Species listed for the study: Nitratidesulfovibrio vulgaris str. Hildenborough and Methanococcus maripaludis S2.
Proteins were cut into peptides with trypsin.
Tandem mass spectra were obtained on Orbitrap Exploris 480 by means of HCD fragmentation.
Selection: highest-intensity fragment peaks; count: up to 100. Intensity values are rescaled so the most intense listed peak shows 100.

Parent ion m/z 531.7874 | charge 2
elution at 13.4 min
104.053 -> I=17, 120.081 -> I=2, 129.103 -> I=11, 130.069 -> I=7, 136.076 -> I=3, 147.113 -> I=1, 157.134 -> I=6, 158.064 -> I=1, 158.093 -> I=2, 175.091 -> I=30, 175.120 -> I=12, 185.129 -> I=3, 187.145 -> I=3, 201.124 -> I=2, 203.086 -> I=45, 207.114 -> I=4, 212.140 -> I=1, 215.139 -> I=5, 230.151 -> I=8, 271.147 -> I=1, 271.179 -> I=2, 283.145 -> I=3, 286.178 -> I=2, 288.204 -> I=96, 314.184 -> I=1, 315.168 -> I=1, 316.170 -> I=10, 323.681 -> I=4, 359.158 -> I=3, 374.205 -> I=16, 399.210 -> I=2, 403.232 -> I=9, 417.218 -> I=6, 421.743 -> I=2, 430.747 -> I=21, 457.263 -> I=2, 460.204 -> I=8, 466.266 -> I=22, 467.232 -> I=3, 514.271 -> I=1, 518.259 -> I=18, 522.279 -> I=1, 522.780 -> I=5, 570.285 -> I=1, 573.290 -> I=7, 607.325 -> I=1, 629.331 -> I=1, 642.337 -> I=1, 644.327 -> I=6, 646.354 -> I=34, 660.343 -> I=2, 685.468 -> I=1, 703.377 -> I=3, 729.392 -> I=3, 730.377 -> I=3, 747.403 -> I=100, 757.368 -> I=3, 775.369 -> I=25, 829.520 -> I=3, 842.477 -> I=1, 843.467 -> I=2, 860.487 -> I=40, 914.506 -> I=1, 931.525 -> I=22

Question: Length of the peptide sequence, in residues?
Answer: It contains 9 residues.

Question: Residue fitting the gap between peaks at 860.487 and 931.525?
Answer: Here the gap is 71.038, a match for alanine (A) with its residue mass of 71.037.

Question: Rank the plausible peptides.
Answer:
  MAITKDDIR | 99%

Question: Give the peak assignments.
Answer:
m/z 747.40: y(6)
m/z 288.20: y(2)
m/z 203.09: b(2)
m/z 860.49: y(7)
m/z 646.35: y(5)
m/z 175.09: a(2)
m/z 775.37: b(7)
m/z 931.53: y(8)
m/z 466.27: y(8)²⁺
m/z 430.75: y(7)²⁺
m/z 518.26: y(4)
m/z 104.05: immonium M
m/z 374.21: y(6)²⁺
m/z 175.12: y(1)
m/z 316.17: b(3)
m/z 403.23: y(3)
m/z 460.20: int. TKDD
m/z 230.15: int. TK
m/z 157.13: int. AI-CO
m/z 417.22: b(4)
m/z 215.14: int. IT
m/z 522.78: precursor-H2O²⁺
m/z 323.68: y(5)²⁺
m/z 730.38: y(6)-NH3
m/z 359.16: int. KDD
m/z 729.39: y(6)-H2O
m/z 187.15: int. IT-CO
m/z 185.13: int. AI
m/z 286.18: int. AIT
m/z 660.34: b(6)
m/z 271.18: y(2)-NH3
m/z 457.26: y(8)-H2O²⁺
m/z 399.21: b(4)-H2O
m/z 843.47: y(7)-NH3
m/z 158.09: y(1)-NH3
m/z 421.74: y(7)-H2O²⁺
m/z 842.48: y(7)-H2O
m/z 629.33: y(5)-NH3
m/z 642.34: b(6)-H2O
m/z 914.51: y(8)-NH3
m/z 315.17: y(5)-NH3²⁺
m/z 212.14: int. TK-H2O

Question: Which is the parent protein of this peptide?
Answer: Large ribosomal subunit protein eL19 (rpl19e, Q6LXD5, Methanococcus maripaludis), residues 33 to 41.